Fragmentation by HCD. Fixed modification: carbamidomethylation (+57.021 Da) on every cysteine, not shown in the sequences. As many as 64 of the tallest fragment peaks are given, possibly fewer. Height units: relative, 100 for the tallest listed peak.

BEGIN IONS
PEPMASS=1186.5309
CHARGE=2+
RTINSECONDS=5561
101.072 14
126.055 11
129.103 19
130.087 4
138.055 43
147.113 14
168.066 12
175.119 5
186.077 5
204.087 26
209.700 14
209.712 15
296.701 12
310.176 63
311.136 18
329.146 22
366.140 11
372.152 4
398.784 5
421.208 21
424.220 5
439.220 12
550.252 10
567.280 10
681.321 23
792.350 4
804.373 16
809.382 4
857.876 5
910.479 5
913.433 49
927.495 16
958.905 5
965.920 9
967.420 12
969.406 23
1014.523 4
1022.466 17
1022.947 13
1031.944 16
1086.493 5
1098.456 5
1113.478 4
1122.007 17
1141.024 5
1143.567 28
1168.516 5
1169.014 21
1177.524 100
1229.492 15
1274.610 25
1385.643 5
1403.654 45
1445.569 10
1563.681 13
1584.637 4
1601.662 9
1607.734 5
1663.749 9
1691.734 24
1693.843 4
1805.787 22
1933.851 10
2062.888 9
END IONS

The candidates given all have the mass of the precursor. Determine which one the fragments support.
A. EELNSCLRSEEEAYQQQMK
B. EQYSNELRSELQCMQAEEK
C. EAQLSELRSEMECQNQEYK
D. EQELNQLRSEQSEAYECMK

The answer is C. b and y ions that find a matching peak: 3 for A, 3 for B, 30 for C and 3 for D.

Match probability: 0.99
Fragment matches:
prec-H2O²⁺ 1177.524
y2 310.176
b12 1403.654
b10 1143.567
b11 1274.610
b14 1691.734
y5 681.321
y7 969.406
b15 1805.787
b3 329.146
y3-H2O 421.208
y1-H2O 129.103
b3-H2O 311.136
y18²⁺ 1122.007
y16²⁺ 1022.466
b17²⁺ 1031.944
b8 927.495
y9 1229.492
immonium Q 101.072
y1 147.113
b17-H2O²⁺ 1022.947
b13 1563.681
b16²⁺ 967.420
y3 439.220
y11 1445.569
b16 1933.851
y4 567.280
y4-NH3 550.252
b17 2062.888
y15²⁺ 965.920
y12 1601.662
a14 1663.749
b16-NH3²⁺ 958.905
y17²⁺ 1086.493
y8 1098.456
y13²⁺ 857.876
b12-H2O 1385.643
b4-H2O 424.220
y6-NH3 792.350
b18²⁺ 1113.478
y12-NH3 1584.637
int(NQE) 372.152
b9 1014.523
y1-NH3 130.087
y6 809.382